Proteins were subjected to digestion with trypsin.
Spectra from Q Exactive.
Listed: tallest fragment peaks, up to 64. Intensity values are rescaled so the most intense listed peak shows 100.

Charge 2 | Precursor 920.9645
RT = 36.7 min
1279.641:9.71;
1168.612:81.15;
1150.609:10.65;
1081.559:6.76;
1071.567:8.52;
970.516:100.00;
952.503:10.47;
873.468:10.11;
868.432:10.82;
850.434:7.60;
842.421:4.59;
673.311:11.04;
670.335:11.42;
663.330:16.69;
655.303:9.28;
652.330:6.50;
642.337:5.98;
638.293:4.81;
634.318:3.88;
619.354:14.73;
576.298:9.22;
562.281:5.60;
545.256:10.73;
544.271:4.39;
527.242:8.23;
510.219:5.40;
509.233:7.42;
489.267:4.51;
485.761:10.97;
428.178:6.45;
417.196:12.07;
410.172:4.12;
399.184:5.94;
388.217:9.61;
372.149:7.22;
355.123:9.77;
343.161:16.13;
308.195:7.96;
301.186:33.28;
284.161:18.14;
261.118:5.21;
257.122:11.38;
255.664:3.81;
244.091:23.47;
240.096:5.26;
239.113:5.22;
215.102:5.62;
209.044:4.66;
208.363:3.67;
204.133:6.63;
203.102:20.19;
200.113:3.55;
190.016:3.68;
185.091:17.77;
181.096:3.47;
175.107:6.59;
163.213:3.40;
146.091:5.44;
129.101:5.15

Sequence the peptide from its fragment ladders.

The precursor ion (m/z 920.9645, charge 2+) has a neutral mass of 1839.914 Da.

The y-ion series, read from the C-terminus, with a start of 19.018 (water plus a proton):
y2 204.133: +185.115 = a gap that fits G + K (order open)
y3 301.186: +97.053 = P
y4 388.217: +87.031 = S
y5 489.267: +101.050 = T
y6 576.298: +87.031 = S
y7 663.330: +87.032 = S
y9 873.468: +210.138 = a gap that fits L/I + P (order open)
y10 970.516: +97.048 = P
y11 1071.567: +101.051 = T
y12 1168.612: +97.045 = P
The last y ion falls 672.31 short of MH+, which corresponds to a stretch that the mass alone does not identify

Reading from the N-terminal end, the b series starts at a proton (1.007):
b2 203.102: +202.095 = a gap that fits A + M, or C + V, or T + T (order open)
b4 417.196: +214.094 = a gap that fits D + V (order open)
b5 545.256: +128.060 = Q
b6 673.311: +128.055 = Q

These singly charged ions give only part of the sequence: [202.095 Da][214.094 Da]QQPTP[210.138 Da]SSTSP[185.115 Da].

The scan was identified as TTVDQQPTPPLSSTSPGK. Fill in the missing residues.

TT weighs 202.095, for the gap of 202.095.
VD weighs 214.095, for the gap of 214.094.
PL weighs 210.137, for the gap of 210.138.
GK weighs 185.116, for the gap of 185.115.
Calculated mass 1839.921 Da; observed 1839.914 Da.

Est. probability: 99%
Marked peaks: 129.101 [y1-H2O]; 175.107 [a2]; 185.091 [b2-H2O]; 203.102 [b2]; 204.133 [y2]; 215.102 [int(VD)]; 244.091 [int(DQ)]; 257.122 [int(QQ)]; 284.161 [b3-H2O]; 301.186 [y3]; 308.195 [int(PPL)]; 343.161 [int(VDQ)]; 372.149 [int(DQQ)]; 388.217 [y4]; 399.184 [b4-H2O]; 417.196 [b4]; 485.761 [y10++]; 489.267 [y5]; 527.242 [b5-H2O]; 545.256 [b5]; 576.298 [y6]; 655.303 [b6-H2O]; 663.330 [y7]; 673.311 [b6]; 873.468 [y9]; 952.503 [y10-H2O]; 970.516 [y10]; 1071.567 [y11]; 1150.609 [y12-H2O]; 1168.612 [y12]; 1279.641 [y13-NH3]